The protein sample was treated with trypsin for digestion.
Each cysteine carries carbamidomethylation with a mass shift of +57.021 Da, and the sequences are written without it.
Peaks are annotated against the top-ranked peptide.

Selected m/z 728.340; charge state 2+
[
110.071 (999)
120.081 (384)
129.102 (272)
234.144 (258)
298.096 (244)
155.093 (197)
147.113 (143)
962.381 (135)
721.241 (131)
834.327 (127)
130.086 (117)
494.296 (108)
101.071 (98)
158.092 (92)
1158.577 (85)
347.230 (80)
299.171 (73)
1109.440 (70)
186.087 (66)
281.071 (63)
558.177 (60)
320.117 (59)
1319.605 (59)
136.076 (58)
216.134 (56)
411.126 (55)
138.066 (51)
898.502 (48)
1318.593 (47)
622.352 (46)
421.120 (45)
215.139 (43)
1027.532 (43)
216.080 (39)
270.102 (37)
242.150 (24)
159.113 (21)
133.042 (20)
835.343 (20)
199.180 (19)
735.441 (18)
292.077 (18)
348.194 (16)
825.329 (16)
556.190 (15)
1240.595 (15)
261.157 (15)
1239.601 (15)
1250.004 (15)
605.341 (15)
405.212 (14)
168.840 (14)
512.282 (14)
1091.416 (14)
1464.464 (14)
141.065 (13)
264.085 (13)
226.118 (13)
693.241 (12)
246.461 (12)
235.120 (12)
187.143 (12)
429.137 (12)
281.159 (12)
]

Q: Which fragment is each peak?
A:
  101.071 imm. Q
  110.071 imm. H
  120.081 imm. F
  129.102 y1-18
  130.086 y1-17
  133.042 imm. C(cam)
  136.076 imm. Y
  147.113 y1
  216.134 y2-18
  234.144 y2
  242.150 LQ internal
  261.157 FL internal
  264.085 CM-28 internal
  270.102 a2
  292.077 CM internal
  298.096 b2
  347.230 y3
  405.212 YLQ internal
  411.126 b3-18
  421.120 CME internal
  429.137 b3
  494.296 y4
  558.177 b4
  622.352 y5
  721.241 b5
  735.441 y6
  834.327 b6
  898.502 y7
  962.381 b7
  1027.532 y8
  1109.440 b8
  1158.577 y9
  1318.593 y10
  1319.605 y10 isotope

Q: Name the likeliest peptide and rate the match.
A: HCMEYLQFLSK, confident